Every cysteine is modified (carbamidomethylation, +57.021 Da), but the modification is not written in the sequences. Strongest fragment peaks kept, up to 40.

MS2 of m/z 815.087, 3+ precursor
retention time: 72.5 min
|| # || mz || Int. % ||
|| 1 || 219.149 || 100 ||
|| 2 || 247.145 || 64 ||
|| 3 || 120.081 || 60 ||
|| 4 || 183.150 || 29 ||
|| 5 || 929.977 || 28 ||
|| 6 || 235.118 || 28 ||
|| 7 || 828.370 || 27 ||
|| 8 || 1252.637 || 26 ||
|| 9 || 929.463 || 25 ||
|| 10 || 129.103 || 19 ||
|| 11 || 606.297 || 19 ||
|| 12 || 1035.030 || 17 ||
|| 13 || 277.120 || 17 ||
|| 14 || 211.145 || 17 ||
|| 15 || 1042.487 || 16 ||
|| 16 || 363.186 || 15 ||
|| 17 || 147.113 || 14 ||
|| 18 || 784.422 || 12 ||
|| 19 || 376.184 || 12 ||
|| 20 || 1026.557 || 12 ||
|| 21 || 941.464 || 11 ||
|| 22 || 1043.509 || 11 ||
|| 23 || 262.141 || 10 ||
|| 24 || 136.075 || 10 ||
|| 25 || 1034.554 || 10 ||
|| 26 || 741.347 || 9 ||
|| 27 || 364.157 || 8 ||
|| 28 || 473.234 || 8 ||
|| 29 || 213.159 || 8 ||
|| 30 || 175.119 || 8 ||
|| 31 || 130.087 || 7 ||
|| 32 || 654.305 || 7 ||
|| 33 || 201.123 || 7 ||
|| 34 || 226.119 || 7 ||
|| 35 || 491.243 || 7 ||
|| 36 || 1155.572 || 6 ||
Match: VFEPLPHENKPLTLSSYQTDK
Confidence: high, 99%
Runners-up: none found
Modifications: none; Chemical formula: C111H171N27O35; Calculated mass: 2442.2431 Da; Explained intensity: 82%; Backbone bonds with an ion: 15 of 20; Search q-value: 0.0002; Precursor neutral mass: 2442.239 Da
Explained peaks:
mz,ion
120.081,Imm-F
129.103,y1-18
130.087,y1-17
136.075,Imm-Y
147.113,y1
183.150,internal PL-28
201.123,internal LS
211.145,internal PL
219.149,a2
235.118,internal PH
247.145,b2
262.141,y2
363.186,y3
376.184,b3
473.234,b4
491.243,y4
606.297,internal PHENK
654.305,y5
741.347,y6
828.370,y7
929.463,y16^2
941.464,y8
1034.554,y18^2
1042.487,y9
1155.572,y10
1252.637,y11

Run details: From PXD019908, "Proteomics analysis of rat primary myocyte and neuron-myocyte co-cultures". Derived from Rattus norvegicus. The enzyme used for digestion was trypsin. The instrument in this experiment was Q Exactive.